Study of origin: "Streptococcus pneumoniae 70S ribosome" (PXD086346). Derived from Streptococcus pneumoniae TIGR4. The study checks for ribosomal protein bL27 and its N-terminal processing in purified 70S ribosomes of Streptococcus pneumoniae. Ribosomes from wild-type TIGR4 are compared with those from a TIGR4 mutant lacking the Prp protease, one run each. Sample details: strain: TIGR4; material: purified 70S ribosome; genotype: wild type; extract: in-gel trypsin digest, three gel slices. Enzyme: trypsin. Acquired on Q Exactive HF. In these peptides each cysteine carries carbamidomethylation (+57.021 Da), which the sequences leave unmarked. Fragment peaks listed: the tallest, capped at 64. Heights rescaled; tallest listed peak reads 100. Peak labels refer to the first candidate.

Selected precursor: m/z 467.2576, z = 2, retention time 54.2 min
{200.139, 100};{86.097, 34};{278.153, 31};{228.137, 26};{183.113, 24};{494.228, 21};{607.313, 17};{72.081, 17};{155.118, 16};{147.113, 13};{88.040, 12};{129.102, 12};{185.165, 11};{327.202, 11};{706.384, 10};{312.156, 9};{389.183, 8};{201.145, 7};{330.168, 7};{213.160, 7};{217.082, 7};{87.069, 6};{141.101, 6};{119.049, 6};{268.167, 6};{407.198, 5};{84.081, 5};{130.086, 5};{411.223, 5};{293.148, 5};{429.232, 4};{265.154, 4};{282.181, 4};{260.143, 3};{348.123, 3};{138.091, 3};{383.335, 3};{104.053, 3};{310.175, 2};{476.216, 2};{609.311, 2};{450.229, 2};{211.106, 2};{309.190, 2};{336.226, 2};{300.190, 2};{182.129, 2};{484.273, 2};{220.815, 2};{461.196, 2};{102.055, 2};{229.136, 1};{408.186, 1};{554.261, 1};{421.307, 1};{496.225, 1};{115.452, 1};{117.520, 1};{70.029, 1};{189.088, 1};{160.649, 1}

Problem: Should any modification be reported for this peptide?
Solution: None to report.

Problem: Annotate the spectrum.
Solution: 200.14 a2, 86.10 imm(L/I), 278.15 y2, 228.14 b2, 494.23 y4, 607.31 y5, 72.08 imm(V), 147.11 y1, 129.10 y1-H2O, 185.17 int. LV-CO, 327.20 b3, 706.38 y6, 312.16 int. LSE-H2O, 389.18 y3-H2O, 330.17 int. LSE, 213.16 int. LV, 217.08 int. SE, 407.20 y3, 84.08 imm(K-NH3), 130.09 y1-NH3, 429.23 int. VLSE, 282.18 int. VLS-H2O, 260.14 y2-H2O, 348.12 int. SEM, 104.05 imm(M), 310.18 b3-NH3, 476.22 y4-H2O, 211.11 b2-NH3, 309.19 b3-H2O, 300.19 int. VLS, 102.06 imm(E), 189.09 int. SE-CO

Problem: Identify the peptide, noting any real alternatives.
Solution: NLVLSEMK
ID confidence: firm

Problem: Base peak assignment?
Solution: At m/z 200.139 the ion is a2, which denotes the first 2 residues (NL), charge 1+, minus CO.

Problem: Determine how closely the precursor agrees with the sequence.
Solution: Calc. m/z 467.2573, error +0.6 ppm.